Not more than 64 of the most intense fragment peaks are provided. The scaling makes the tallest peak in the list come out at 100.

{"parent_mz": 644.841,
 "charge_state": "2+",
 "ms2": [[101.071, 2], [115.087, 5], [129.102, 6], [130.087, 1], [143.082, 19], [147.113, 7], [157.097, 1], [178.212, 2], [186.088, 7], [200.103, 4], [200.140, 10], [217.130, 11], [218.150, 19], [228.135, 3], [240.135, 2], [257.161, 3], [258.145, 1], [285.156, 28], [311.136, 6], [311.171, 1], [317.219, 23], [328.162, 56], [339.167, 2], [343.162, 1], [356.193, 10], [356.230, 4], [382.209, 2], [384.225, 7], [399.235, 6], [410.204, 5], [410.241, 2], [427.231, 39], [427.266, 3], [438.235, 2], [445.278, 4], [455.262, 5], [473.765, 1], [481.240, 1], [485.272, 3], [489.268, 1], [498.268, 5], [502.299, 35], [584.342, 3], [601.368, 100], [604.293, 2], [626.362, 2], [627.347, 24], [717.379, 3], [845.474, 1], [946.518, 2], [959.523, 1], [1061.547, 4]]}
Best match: not identified
Precursor neutral mass: 1287.667 Da

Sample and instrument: Sample source (organism): Borreliella burgdorferi. Experimental condition: run type: fraction series; strain: B31-5A4; extract: total proteome, high pH reversed-phase fractionation; fraction: fraction 6.